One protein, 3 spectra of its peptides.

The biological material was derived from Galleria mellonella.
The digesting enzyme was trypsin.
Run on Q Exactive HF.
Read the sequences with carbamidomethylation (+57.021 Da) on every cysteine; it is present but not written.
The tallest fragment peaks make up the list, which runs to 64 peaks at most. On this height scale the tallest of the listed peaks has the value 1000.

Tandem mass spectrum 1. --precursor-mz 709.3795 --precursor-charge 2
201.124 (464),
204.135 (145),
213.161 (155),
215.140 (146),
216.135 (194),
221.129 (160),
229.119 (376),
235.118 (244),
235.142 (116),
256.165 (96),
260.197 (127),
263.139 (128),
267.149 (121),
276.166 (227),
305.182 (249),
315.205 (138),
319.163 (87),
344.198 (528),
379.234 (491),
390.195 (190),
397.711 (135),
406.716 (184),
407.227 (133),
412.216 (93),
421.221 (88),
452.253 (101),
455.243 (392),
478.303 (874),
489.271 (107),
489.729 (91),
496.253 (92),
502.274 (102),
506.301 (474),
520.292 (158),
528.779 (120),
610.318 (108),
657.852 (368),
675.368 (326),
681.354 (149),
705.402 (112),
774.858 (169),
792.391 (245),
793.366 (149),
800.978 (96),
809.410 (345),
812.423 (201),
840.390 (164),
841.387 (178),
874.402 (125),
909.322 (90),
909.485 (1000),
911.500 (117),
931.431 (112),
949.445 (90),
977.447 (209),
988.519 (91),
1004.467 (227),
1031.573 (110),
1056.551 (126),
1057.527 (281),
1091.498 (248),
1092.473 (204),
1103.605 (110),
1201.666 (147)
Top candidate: LTFFPHSVVAGDK (99%)
Explained peaks: y3 at 319.163 | y4 at 390.195 | y5 at 489.271 | y7 at 675.368 | y8 at 812.423 | y8 2+ at 406.716 | y9 at 909.485 | y9 2+ at 455.243 | y10 at 1056.551 | y10 2+ at 528.779 | b2 at 215.140 | y8-H2O 2+ at 397.711 | b3-H2O at 344.198 | int PHSV at 421.221 | int PHSVV at 520.292

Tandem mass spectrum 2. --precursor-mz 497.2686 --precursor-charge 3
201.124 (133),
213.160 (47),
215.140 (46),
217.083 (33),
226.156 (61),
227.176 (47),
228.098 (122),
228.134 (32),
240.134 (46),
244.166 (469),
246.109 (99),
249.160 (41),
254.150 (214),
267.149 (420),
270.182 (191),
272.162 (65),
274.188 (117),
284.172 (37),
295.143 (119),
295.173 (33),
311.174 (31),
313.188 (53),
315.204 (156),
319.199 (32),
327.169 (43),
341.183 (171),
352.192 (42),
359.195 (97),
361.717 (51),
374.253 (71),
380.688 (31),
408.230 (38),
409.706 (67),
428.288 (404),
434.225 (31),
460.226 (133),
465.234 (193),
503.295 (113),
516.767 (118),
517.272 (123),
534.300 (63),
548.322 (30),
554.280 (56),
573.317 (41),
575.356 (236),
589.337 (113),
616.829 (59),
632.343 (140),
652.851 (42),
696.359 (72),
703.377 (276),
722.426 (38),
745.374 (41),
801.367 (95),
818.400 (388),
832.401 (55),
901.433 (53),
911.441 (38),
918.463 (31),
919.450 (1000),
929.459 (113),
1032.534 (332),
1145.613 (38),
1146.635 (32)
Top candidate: VSASLITDAEEAKR (99%)
Explained peaks: y3 at 374.253 | y4 at 503.295 | y5 at 632.343 | y6 at 703.377 | y6 2+ at 352.192 | y7 at 818.400 | y7 2+ at 409.706 | y8 at 919.450 | y8 2+ at 460.226 | y9 at 1032.534 | y9 2+ at 516.767 | y10 at 1145.613 | y10 2+ at 573.317 | y11 2+ at 616.829 | y7-NH3 at 801.367 | y8-H2O at 901.433 | b3-H2O at 240.134 | b4-H2O at 327.169 | int SAS-H2O at 228.098 | int SAS at 246.109 | int ASL-H2O at 254.150 | int ASL at 272.162 | int SASL at 359.195 | y9 2+ M+1 at 517.272

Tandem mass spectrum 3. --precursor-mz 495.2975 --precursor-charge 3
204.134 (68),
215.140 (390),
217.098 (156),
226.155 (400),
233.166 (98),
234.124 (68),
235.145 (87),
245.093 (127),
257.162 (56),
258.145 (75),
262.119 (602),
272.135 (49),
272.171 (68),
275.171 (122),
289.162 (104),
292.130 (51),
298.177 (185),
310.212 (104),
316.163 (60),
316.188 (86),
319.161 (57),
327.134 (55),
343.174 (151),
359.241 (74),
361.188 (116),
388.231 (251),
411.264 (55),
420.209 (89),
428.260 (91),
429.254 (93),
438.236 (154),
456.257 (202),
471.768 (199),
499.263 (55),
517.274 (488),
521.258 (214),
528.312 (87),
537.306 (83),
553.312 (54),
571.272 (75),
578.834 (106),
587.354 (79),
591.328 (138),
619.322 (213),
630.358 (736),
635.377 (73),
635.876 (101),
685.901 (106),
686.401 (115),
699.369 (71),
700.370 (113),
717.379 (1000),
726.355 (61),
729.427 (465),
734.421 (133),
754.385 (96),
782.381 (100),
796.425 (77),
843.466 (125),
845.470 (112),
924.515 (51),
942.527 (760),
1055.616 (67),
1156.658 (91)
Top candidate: LTITLPKPVTTGDK (99%)
Explained peaks: y3 at 319.161 | y4 at 420.209 | y5 at 521.258 | y7 at 717.379 | y8 at 845.470 | y9 at 942.527 | y9 2+ at 471.768 | y10 at 1055.616 | y10 2+ at 528.312 | y11 at 1156.658 | y11 2+ at 578.834 | y12 2+ at 635.377 | y13 2+ at 685.901 | b2 at 215.140 | y7-H2O at 699.369 | y9-H2O at 924.515 | b3-H2O at 310.212 | b4-H2O at 411.264 | int PVT at 298.177 | int TIT at 316.188 | int PVTTGD at 571.272 | y12 2+ M+1 at 635.876 | y13 2+ M+1 at 686.401
Looks chimeric with: RGEIYYYVYQK/3 at m/z 494.59, with y2 at 275.171 | b3 at 343.174 | y3 at 438.236 | b4 at 456.257 | y4 at 537.306 | b5 at 619.322 | y5 at 700.370 | b6 at 782.381

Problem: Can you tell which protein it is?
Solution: Leukotriene A-4 hydrolase-like (LOC113521756, A0A6J1X1Z8).

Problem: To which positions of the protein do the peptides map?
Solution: LTITLPKPVTTGDK (113-126), LTFFPHSVVAGDK (295-307), VSASLITDAEEAKR (348-361).

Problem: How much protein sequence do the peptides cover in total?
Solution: Of the 631 residues in the protein, the peptides cover 41, or 6%.